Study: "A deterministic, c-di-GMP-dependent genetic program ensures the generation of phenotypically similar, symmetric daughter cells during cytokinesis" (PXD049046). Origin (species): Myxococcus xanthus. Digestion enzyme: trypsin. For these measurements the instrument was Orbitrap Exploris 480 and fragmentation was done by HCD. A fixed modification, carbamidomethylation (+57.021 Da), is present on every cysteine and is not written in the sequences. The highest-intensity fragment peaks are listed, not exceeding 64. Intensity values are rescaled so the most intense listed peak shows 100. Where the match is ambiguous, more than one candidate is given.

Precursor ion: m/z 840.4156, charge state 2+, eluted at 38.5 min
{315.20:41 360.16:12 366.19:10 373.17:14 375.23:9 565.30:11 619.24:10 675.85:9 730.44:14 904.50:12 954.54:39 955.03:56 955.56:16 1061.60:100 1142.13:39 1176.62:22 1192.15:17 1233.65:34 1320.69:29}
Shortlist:
1) MDLSGDPSFLELLSR (probable)
Molecular formula: C73H118N18O25S
Theoretical neutral mass: 1678.8236 Da
Mass error: -4.1 ppm
Bonds covered: 6 of 14
Assignments:
375.23	y3+
730.44	y6+
1061.60	y9+
1176.62	y10+
1233.65	y11+
1320.69	y12+
360.16	b3+
619.24	b6+
373.17	internal DLSG